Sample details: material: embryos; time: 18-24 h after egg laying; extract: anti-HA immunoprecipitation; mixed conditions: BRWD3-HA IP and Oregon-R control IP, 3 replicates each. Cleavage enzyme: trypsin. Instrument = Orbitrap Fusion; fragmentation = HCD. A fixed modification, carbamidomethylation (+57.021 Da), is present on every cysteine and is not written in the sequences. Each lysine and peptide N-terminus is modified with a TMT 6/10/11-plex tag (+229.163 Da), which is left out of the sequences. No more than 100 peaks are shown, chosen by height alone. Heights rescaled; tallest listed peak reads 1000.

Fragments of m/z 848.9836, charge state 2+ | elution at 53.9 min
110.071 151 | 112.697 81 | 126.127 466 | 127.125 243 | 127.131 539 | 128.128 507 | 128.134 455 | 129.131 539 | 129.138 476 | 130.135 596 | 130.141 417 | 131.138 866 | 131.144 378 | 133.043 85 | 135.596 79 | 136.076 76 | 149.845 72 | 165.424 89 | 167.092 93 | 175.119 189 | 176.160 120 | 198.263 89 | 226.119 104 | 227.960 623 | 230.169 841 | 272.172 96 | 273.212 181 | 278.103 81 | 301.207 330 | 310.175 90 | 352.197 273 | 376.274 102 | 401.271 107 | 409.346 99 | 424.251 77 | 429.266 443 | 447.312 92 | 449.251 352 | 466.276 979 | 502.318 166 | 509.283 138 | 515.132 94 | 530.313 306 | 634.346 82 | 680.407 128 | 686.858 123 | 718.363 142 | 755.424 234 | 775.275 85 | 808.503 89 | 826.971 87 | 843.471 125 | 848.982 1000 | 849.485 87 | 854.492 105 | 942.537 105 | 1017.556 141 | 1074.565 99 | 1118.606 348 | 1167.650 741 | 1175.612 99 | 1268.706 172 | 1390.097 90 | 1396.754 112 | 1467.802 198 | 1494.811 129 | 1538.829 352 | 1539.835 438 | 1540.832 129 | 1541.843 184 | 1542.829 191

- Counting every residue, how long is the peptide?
  Its length is 13 residues.

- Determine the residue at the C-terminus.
  That is arginine (R).

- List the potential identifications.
  #1 AQTPQVYTIPPPR | almost certain, 99%

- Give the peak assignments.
  175.119 (y1) | 272.172 (y2) | 466.276 (y4) | 680.407 (y6) | 843.471 (y7) | 942.537 (y8) | 1167.650 (y10) | 1268.706 (y11) | 1396.754 (y12) | 301.207 (b1) | 429.266 (b2) | 530.313 (b3) | 755.424 (b5) | 854.492 (b6) | 1017.556 (b7) | 1118.606 (b8) | 352.197 (y3-NH3) | 449.251 (y4-NH3) | 273.212 (a1) | 401.271 (a2) | 502.318 (a3) | 848.982 (prec^2) | 226.119 (int(PQ)) | 136.076 (immonium Y) | 230.169 (whole tag) | 126.127 (reporter ion) | 127.125 (reporter ion) | 127.131 (reporter ion) | 128.128 (reporter ion) | 128.134 (reporter ion) | 129.131 (reporter ion) | 129.138 (reporter ion) | 130.135 (reporter ion) | 130.141 (reporter ion) | 131.138 (reporter ion) | 131.144 (reporter ion) | 849.485 (prec^2 13C)

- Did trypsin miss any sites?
  Count: 0.

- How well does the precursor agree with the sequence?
  Calculated m/z: 848.9828; error: +0.9 ppm.